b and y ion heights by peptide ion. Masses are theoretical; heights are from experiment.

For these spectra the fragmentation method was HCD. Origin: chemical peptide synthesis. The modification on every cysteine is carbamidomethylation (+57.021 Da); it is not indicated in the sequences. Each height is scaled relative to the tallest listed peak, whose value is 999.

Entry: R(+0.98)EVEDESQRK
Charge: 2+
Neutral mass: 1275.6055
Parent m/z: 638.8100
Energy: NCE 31
• 147.11 40 y1
• 287.14 230 b2
• 303.21 50 y2
• 386.20 90 b3
• 431.27 50 y3
• 446.21 140 y7++
• 495.75 569 y8++
• 518.30 280 y4
• 560.27 709 y9++
• 647.35 430 y5
• 762.37 559 y6
• 891.42 999 y7
• 990.49 669 y8
• 1119.53 260 y9

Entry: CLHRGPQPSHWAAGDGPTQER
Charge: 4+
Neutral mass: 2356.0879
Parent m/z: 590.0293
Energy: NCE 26
• 175.12 50 y1
• 274.12 20 b2
• 304.16 30 y2
• 312.66 10 b5++
• 315.66 130 y5++
• 316.16 30 b8+++
• 344.17 80 y6++
• 390.86 20 b10+++
• 401.69 20 y7++
• 411.18 20 b3
• 425.21 80 b7++
• 432.22 40 y3
• 452.88 290 b11+++
• 465.72 40 y9++
• 471.22 20 y13+++
• 476.56 440 b12+++
• 500.24 270 b13+++
• 501.24 10 y10++
• 517.25 20 b9++
• 519.25 80 b14+++
• 533.27 70 y4
• 557.59 170 b15+++
• 567.28 20 b4
• 576.60 160 b16+++
• 585.78 999 b10++
• 594.28 60 y11++
• 630.32 140 y5
• 649.65 30 y18+++
• 678.82 50 b11++
• 685.32 10 b19+++
• 687.34 190 y6
• 695.33 160 y19+++
• 714.34 70 b12++
• 721.36 20 b6
• 728.33 20 b20+++
• 733.03 10 y20+++
• 749.86 70 b13++
• 754.85 30 y14++
• 778.37 40 b14++
• 802.37 90 y7
• 835.88 90 b15++
• 849.41 20 b7
• 859.39 230 y8
• 864.39 110 b16++
• 930.43 350 y9
• 1001.46 130 y10

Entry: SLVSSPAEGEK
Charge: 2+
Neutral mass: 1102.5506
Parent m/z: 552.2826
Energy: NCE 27
• 147.11 10 y1
• 201.12 819 b2
• 300.19 200 b3
• 315.66 10 y6++
• 333.18 40 y3
• 359.17 30 y7++
• 387.22 50 b4
• 452.22 90 y9++
• 462.22 20 y4
• 533.26 10 y5
• 630.31 290 y6
• 717.34 270 y7
• 804.37 999 y8
• 903.44 709 y9

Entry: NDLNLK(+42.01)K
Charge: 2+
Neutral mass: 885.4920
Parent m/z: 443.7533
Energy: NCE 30
• 147.11 320 y1
• 230.08 679 b2
• 317.22 689 y2
• 329.22 10 y5++
• 343.16 260 b3
• 430.30 430 y3
• 457.20 30 b4
• 544.35 999 y4
• 570.29 30 b5
• 657.43 759 y5
• 772.46 290 y6

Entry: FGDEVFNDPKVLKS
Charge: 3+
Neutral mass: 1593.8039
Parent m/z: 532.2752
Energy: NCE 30
• 106.05 120 y1
• 205.10 599 b2
• 234.14 400 y2
• 320.12 460 b3
• 336.23 999 y6++
• 347.23 160 y3
• 393.74 30 y7++
• 446.30 130 y4
• 449.17 260 b4
• 450.76 110 y8++
• 524.30 639 y9++
• 548.24 190 b5
• 573.83 420 y10++
• 624.80 20 b11++
• 638.35 170 y11++
• 671.45 619 y6
• 695.30 20 b6
• 695.86 290 y12++
• 724.38 619 y13++
• 786.47 110 y7
• 900.51 220 y8
• 924.37 70 b8
• 1047.58 300 y9
• 1146.65 40 y10

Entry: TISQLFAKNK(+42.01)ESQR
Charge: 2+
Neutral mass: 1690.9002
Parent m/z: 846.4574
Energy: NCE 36
• 175.12 150 y1
• 215.14 460 b2
• 302.17 50 b3
• 390.21 190 y3
• 430.23 40 b4
• 466.25 30 y7++
• 501.77 30 y8++
• 519.25 40 y4
• 543.31 70 b5
• 575.30 40 y9++
• 631.85 100 y10++
• 689.36 160 y5
• 739.39 120 y12++
• 803.40 500 y6
• 931.50 390 y7
• 1002.53 719 y8
• 1149.60 999 y9
• 1262.69 440 y10
• 1390.74 40 y11
• 1477.78 260 y12

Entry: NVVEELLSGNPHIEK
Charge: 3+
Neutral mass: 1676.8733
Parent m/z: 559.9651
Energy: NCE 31
• 147.11 80 y1
• 214.12 549 b2
• 276.16 120 y2
• 312.18 40 y5++
• 313.19 140 b3
• 389.24 100 y3
• 397.71 20 y7++
• 441.23 120 y8++
• 442.23 30 b4
• 497.77 110 y9++
• 526.30 50 y4
• 554.31 40 y10++
• 571.27 50 b5
• 618.83 70 y11++
• 623.35 450 y5
• 683.35 70 y12++
• 684.36 50 b6
• 732.89 90 y13++
• 737.39 60 y6
• 794.42 360 y7
• 881.45 999 y8
• 994.53 460 y9
• 1107.62 140 y10
• 1236.66 110 y11
• 1365.70 10 y12

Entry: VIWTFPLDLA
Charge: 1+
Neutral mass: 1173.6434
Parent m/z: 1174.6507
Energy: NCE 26
• 213.16 60 b2
• 399.24 70 b3
• 500.29 210 b4
• 528.30 999 y5
• 647.36 80 b5
• 675.37 290 y6
• 962.50 50 y8
• 972.52 40 b8
• 1085.60 50 b9

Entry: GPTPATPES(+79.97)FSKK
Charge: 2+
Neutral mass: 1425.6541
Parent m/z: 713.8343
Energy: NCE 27
• 147.11 60 y1
• 155.08 70 b2
• 256.13 160 b3
• 424.22 30 b5
• 502.23 20 y8++
• 525.27 110 b6
• 586.27 529 y10++
• 636.80 50 y11++
• 676.31 90 y5
• 685.32 999 y12++
• 902.40 160 y7
• 1003.45 50 y8
• 1171.54 170 y10
• 1272.59 40 y11

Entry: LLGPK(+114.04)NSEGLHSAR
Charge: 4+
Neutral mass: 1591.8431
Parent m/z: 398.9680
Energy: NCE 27
• 175.12 40 y1
• 227.18 200 b2
• 235.63 330 y4++
• 246.16 30 y2
• 284.20 30 b3
• 292.17 30 y5++
• 320.68 210 y6++
• 333.19 300 y3
• 385.20 80 y7++
• 404.87 10 y10+++
• 428.72 230 y8++
• 437.23 919 y11+++
• 456.23 999 y12+++
• 470.25 340 y4
• 485.74 240 y9++
• 493.93 250 y13+++
• 583.33 40 y5
• 606.81 90 y10++
• 640.35 180 y6
• 655.33 130 y11++
• 683.84 60 y12++
• 769.40 60 y7
• 856.43 30 y8
• 970.47 30 y9

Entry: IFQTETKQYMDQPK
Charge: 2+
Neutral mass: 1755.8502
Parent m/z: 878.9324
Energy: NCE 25
• 244.17 999 y2
• 261.16 150 b2
• 372.22 549 y3
• 618.29 120 y5
• 619.31 170 b5
• 684.83 180 y11++
• 748.86 749 y12++
• 781.35 290 y6
• 822.39 639 y13++
• 909.41 150 y7
• 1037.51 180 y8
• 1138.56 180 y9
• 1139.57 300 b9
• 1267.60 170 y10
• 1368.65 400 y11
• 1385.64 509 b11
• 1496.70 160 y12
• 1513.70 180 b12

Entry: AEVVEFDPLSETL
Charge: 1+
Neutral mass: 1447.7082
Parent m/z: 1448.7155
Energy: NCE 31
• 201.09 270 b2
• 233.15 130 y2
• 300.16 649 b3
• 399.22 340 b4
• 449.22 50 y4
• 528.27 450 b5
• 659.36 999 y6
• 675.33 140 b6
• 774.39 80 y7
• 790.36 250 b7
• 887.41 40 b8
• 1000.50 70 b9